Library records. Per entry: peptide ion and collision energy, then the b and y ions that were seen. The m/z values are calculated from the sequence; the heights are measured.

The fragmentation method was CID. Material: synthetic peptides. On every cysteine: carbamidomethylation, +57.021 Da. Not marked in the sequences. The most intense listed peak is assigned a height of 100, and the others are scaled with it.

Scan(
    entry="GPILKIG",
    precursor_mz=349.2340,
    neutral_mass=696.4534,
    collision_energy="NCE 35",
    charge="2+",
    mz=[155.081, 189.123, 268.166, 272.197, 311.718, 317.218, 320.723, 381.250, 430.302, 509.345, 543.386, 622.429],
    I=[41, 6, 30, 15, 5, 23, 23, 11, 100, 7, 76, 8],
    ion=["b2", "y2", "b3", "y5 2+", "b6 2+", "y3", "y6 2+", "b4", "y4", "b5", "y5", "b6"]
)

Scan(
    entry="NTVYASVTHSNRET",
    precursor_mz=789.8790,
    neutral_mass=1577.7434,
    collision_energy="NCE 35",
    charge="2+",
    mz=[315.166, 405.209, 422.699, 478.230, 487.241, 515.749, 519.252, 530.757, 549.267, 551.268, 606.284, 632.799, 636.299, 665.829, 682.334, 730.350, 732.857, 735.367, 743.343, 836.415, 844.391, 943.459, 973.474, 1030.491, 1060.506, 1101.528, 1174.549, 1264.592, 1363.660],
    I=[12, 4, 1, 5, 2, 4, 14, 8, 5, 4, 50, 49, 2, 26, 59, 54, 13, 2, 53, 5, 100, 32, 13, 72, 9, 65, 4, 62, 10],
    ion=["b3", "y3", "y7 2+", "b4", "b9 2+", "y9 2+", "y4", "b10 2+", "b5", "y10 2+", "y5", "y11 2+", "b6", "b12 2+", "y12 2+", "b13 2+", "y13 2+", "b7", "y6", "b8", "y7", "y8", "b9", "y9", "b10", "y10", "b11", "y11", "y12"]
)

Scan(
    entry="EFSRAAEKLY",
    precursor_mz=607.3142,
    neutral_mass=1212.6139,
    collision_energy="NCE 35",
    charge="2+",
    mz=[182.081, 277.118, 295.165, 296.148, 312.174, 347.692, 364.150, 396.188, 423.260, 425.743, 460.235, 469.259, 516.777, 520.251, 542.793, 552.303, 591.289, 623.340, 662.326, 694.377, 791.368, 919.463, 937.510, 1032.547, 1084.579],
    I=[11, 20, 24, 3, 25, 2, 2, 8, 6, 23, 11, 16, 100, 9, 8, 2, 5, 1, 2, 28, 2, 23, 19, 32, 3],
    ion=["y1", "b2", "y2", "b5 2+", "y5 2+", "y6 2+", "b3", "b7 2+", "y3", "y7 2+", "b8 2+", "y8 2+", "b9 2+", "b4", "y9 2+", "y4", "b5", "y5", "b6", "y6", "b7", "b8", "y8", "b9", "y9"]
)

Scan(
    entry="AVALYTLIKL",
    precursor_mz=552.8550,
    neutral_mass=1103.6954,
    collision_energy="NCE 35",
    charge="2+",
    mz=[171.113, 242.150, 260.197, 355.234, 373.281, 467.802, 486.365, 487.308, 517.336, 518.297, 587.413, 619.345, 732.429, 750.476, 845.513, 863.560, 934.597, 973.608],
    I=[4, 9, 22, 17, 5, 4, 4, 100, 2, 17, 7, 17, 13, 18, 90, 7, 25, 24],
    ion=["b2", "b3", "y2", "b4", "y3", "y8 2+", "y4", "b9 2+", "y9 2+", "b5", "y5", "b6", "b7", "y6", "b8", "y7", "y8", "b9"]
)

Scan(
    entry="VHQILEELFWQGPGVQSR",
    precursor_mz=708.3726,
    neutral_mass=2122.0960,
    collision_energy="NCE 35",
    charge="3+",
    mz=[237.135, 262.151, 322.180, 350.690, 365.193, 390.210, 414.720, 478.277, 481.769, 489.278, 507.759, 546.299, 555.303, 581.294, 591.361, 637.836, 643.352, 648.343, 700.374, 702.357, 720.404, 740.883, 766.878, 817.920, 828.432, 849.446, 867.454, 931.483, 943.992, 962.531, 974.999, 1014.512, 1109.599, 1161.580, 1295.678, 1423.737, 1480.758],
    I=[1, 7, 10, 11, 1, 24, 7, 3, 5, 6, 25, 7, 13, 10, 8, 3, 44, 39, 100, 10, 5, 42, 3, 9, 28, 6, 36, 23, 1, 14, 5, 11, 31, 3, 5, 3, 3],
    ion=["b2", "y2", "y6 2+", "y7 2+", "b3", "y3", "y8 2+", "b4", "b8 2+", "y4", "y9 2+", "y5", "b9 2+", "y10 2+", "b5", "y11 2+", "y6", "b10 2+", "y7", "y12 2+", "b6", "b12 2+", "y13 2+", "b14 2+", "y8", "b7", "b15 2+", "b16 2+", "y16 2+", "b8", "b17 2+", "y9", "b9", "y10", "b10", "b11", "b12"]
)

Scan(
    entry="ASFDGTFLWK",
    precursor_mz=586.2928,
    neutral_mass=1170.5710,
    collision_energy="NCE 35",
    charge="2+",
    mz=[306.145, 333.192, 421.172, 446.276, 478.193, 507.258, 550.774, 579.241, 593.345, 694.392, 726.309, 751.414, 839.393, 866.441, 1013.509, 1025.473, 1100.541],
    I=[3, 29, 40, 12, 3, 88, 31, 3, 14, 10, 3, 84, 10, 100, 48, 26, 2],
    ion=["b3", "y2", "b4", "y3", "b5", "y8 2+", "y9 2+", "b6", "y4", "y5", "b7", "y6", "b8", "y7", "y8", "b9", "y9"]
)

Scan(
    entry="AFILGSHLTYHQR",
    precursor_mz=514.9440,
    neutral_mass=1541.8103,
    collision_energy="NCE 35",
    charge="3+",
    mz=[219.113, 220.622, 303.178, 332.197, 440.236, 445.281, 477.749, 502.302, 549.776, 603.300, 606.318, 620.827, 662.860, 704.347, 736.394, 817.432],
    I=[18, 1, 1, 17, 3, 6, 3, 2, 79, 2, 100, 1, 97, 2, 3, 1],
    ion=["b2", "y3 2+", "y2", "b3", "y3", "b4", "y7 2+", "b5", "y9 2+", "y4", "y10 2+", "b11 2+", "y11 2+", "y5", "y12 2+", "y6"]
)

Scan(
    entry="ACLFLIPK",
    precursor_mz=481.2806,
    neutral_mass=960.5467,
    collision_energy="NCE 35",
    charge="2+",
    mz=[232.075, 244.166, 345.159, 357.250, 365.747, 445.762, 470.334, 492.228, 605.312, 617.402, 718.396, 730.486, 815.448],
    I=[38, 1, 34, 88, 2, 19, 35, 14, 64, 69, 2, 100, 1],
    ion=["b2", "y2", "b3", "y3", "y6 2+", "y7 2+", "y4", "b4", "b5", "y5", "b6", "y6", "b7"]
)

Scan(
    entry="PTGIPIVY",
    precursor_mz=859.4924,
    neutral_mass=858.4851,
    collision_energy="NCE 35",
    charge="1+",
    mz=[281.150, 369.213, 466.266, 491.286, 579.350, 661.392, 678.419],
    I=[1, 4, 12, 8, 22, 3, 100],
    ion=["y2", "b4", "b5", "y4", "b6", "y6", "b7"]
)